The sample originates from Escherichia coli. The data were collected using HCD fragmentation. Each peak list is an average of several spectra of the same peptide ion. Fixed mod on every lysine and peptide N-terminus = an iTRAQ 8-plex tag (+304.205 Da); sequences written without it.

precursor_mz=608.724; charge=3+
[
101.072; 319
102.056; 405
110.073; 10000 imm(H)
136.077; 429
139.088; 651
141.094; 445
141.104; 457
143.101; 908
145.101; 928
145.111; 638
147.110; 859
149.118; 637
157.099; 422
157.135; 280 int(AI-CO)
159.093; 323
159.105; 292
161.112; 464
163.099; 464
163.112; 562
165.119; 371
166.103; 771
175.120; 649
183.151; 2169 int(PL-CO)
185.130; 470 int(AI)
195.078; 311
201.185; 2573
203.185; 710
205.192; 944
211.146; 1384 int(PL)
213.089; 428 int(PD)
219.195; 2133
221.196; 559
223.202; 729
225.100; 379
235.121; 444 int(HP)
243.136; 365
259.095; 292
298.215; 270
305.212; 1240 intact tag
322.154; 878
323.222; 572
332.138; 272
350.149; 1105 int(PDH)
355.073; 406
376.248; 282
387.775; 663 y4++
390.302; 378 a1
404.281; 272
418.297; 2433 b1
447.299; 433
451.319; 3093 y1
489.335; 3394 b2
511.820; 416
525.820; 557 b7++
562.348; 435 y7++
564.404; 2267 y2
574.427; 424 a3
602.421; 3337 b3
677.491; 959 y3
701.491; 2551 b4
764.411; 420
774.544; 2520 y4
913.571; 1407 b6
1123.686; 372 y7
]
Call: LAIVPDHPLLK (99%)
Calculated monoisotopic mass: 1823.1494 Da; Explained intensity: 64%; Bonds covered: 9 of 10; From protein: Exoribonuclease 2 (rnb, P30850); Protein positions: 97-107; Organism: Escherichia coli; Residues whose order the peaks leave open: P5-D6